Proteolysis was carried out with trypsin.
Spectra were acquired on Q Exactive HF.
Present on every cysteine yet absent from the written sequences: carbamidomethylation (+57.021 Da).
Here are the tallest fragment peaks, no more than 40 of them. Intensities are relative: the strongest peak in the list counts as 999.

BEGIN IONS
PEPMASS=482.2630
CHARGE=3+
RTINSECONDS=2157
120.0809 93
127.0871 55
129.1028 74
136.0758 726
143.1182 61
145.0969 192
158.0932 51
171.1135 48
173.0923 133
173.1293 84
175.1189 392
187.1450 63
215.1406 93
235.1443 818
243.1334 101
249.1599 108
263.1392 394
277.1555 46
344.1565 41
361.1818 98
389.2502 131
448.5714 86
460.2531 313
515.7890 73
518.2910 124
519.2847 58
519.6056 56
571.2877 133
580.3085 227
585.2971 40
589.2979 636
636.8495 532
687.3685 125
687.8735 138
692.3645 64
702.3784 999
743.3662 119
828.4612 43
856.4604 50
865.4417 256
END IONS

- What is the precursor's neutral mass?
  Evaluating 3 × (m/z − 1.00728) gives 1443.767 Da.

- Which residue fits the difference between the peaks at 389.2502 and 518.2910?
  For a gap of 129.0408, the match is glutamate (E), with residue mass 129.0426.

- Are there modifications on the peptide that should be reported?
  Modifications to report: none.

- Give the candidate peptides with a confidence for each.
  ATIERDGIAETLR [99%]

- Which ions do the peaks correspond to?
  y1 at 175.1189, y3 at 389.2502, y4 at 518.2910, y9^2 at 515.7890, y10^2 at 580.3085, y11^2 at 636.8495, y12^2 at 687.3685, b2 at 173.0923, b7 at 743.3662, b8 at 856.4604, y1-17 at 158.0932, b5-18^2 at 277.1555, a2 at 145.0969, a8 at 828.4612, y12^2 M+1 at 687.8735

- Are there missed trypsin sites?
  1, after R5.

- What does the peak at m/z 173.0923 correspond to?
  That peak, m/z 173.0923, is b2: the first 2 residues (AT), charge 1+.

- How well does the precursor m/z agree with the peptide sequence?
  Theoretical m/z = 482.2633, thus error = -0.7 ppm.

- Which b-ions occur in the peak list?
  b2, b7 and b8.